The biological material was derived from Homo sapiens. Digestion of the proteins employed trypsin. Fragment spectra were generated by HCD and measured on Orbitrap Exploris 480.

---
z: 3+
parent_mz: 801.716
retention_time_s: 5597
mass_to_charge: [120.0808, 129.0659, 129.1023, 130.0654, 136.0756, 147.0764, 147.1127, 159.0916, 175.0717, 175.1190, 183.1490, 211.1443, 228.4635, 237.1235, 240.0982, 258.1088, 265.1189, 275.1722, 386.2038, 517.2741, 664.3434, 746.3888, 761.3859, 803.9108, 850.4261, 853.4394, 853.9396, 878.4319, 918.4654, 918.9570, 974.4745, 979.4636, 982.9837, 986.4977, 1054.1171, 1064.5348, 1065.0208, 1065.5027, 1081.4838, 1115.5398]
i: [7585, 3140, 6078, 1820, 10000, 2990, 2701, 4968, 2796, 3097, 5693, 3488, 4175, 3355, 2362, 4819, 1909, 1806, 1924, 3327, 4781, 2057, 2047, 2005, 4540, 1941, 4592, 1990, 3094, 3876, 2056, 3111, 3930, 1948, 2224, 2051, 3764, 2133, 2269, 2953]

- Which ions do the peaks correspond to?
  136.0756: Y immonium; 120.0808: F immonium; 129.1023: y1-H2O; 159.0916: W immonium; 258.1088: b3-H2O; 664.3434: y5; 853.9396: y13^2+; 850.4261: y6; 982.9837: y15^2+; 237.1235: int(TY-CO); 517.2741: y4; 979.4636: y7; 918.4654: y14^2+; 147.0764: a2; 175.0717: b2; 147.1127: y1; 1081.4838: b9; 974.4745: y15-NH3^2+; 386.2038: y3-NH3; 265.1189: int(TY); 275.1722: y2

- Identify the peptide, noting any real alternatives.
  SSTYEELDRVMIEWFNQQK [very strong, 99%]

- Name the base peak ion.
  The peak at m/z 136.0756 comes from Y immonium, that is, the immonium ion of tyrosine.